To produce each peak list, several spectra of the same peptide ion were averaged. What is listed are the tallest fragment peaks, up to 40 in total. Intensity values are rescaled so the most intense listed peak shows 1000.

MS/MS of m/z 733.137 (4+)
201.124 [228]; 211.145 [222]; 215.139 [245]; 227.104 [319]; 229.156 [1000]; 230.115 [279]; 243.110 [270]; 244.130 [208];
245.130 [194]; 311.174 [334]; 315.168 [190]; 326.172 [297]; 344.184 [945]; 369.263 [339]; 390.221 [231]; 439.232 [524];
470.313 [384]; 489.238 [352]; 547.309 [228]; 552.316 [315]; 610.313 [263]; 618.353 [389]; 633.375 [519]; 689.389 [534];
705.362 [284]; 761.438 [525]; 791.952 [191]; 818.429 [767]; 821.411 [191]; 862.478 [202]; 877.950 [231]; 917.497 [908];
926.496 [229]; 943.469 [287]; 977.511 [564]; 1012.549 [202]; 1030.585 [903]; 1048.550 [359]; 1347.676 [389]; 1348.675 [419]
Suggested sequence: RLVTYQTDANGQPVN[Deamidated]QILVEAATDIAK [85%] or RLVTYQTDAN[Deamidated]GQPVNQILVEAATDIAK [10%]
Modifications: deamidation on N15 | Share of listed intensity explained: 59% | Protein match: Succinate--CoA ligase [ADP-forming] subunit beta (sucC, P0A836)
Fragment assignments, taking the likeliest candidate:
201.124 → y2-NH3
230.115 → int(QT)
243.110 → int(ANG)
244.130 → int(AAT)
369.263 → b3
470.313 → b4
547.309 → y5
610.313 → b11^2+
618.353 → y6
633.375 → b5
689.389 → y7
761.438 → b6
791.952 → y15^2+
818.429 → y8
821.411 → b15-NH3^2+
862.478 → b7
917.497 → y9
977.511 → b8
1030.585 → y10
1048.550 → b9
1347.676 → b12
1348.675 → b12 13C

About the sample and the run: The sample analysed here came from Escherichia coli. Fragmentation mode: HCD.